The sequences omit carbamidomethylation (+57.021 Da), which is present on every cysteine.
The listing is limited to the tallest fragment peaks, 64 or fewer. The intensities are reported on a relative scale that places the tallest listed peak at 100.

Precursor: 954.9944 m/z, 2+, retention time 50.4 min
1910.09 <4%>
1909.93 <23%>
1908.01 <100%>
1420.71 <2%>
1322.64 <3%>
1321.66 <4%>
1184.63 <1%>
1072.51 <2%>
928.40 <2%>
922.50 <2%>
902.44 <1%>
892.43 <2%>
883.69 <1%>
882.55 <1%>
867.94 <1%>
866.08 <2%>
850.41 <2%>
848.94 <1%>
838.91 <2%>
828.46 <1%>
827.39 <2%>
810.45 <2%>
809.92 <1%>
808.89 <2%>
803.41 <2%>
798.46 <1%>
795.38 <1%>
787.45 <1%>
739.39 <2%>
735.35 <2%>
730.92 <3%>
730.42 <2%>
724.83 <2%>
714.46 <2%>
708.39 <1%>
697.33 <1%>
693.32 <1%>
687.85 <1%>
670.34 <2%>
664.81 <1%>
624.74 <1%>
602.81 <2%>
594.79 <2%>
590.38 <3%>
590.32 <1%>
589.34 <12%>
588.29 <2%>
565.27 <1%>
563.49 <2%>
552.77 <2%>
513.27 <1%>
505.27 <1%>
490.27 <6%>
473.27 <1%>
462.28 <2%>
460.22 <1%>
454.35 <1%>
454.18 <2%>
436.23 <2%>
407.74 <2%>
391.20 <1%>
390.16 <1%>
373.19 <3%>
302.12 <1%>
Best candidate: DFKVVPQECVWFVQK
Confidence: 60%
Peak assignments: b3-H2O = 373.19, b3 = 391.20, b4 = 490.27, b5 = 589.34, b13-H2O++ = 808.89

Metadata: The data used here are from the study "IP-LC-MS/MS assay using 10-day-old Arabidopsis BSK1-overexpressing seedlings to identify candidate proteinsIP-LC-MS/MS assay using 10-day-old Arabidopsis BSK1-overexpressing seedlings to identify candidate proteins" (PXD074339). Sample origin: Arabidopsis thaliana. The study seeks proteins that interact with the kinase BSK1 in Arabidopsis. Conditions of this sample: material: seedlings; time: 10 days; extract: anti-GFP immunoprecipitation. Proteins were subjected to digestion with trypsin. For these measurements the instrument was timsTOF Pro and fragmentation was done by CID.